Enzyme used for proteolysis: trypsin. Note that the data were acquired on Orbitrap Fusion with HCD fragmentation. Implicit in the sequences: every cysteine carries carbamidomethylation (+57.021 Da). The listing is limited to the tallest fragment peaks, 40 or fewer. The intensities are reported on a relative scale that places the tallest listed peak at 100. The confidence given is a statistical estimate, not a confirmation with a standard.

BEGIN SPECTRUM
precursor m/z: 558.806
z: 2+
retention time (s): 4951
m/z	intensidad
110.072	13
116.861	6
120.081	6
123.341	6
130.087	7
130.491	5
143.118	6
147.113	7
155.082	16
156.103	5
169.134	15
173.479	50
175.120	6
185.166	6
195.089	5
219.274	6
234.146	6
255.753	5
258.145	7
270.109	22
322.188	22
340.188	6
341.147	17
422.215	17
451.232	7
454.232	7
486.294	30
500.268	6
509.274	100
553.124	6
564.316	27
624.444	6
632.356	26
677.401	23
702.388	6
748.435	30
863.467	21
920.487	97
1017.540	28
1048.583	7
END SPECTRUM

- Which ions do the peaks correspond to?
  509.274: y_9++; 920.487: y_8; 748.435: y_6; 1017.540: y_9; 564.316: y_4; 677.401: y_5; 270.109: int. PGD; 322.188: y_2; 863.467: y_7; 341.147: int. PGDA; 155.082: int. PG; 169.134: a_2; 454.232: int. PGDAL; 451.232: y_3; 120.081: imm F; 175.120: y_1; 500.268: y_9-H2O++

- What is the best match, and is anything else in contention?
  {"VPGDALLEFR": 0.99}

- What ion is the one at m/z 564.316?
  The annotation at m/z 564.316 is y_4, which stands for the last 4 residues (LEFR), charge 1+.

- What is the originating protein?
  NAD(P)-binding domain-containing protein (DVU_0082, Q72FY1), residues 434 to 443.

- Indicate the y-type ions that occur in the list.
  y1, y2, y3, y4, y5, y6, y7, y8 and y9.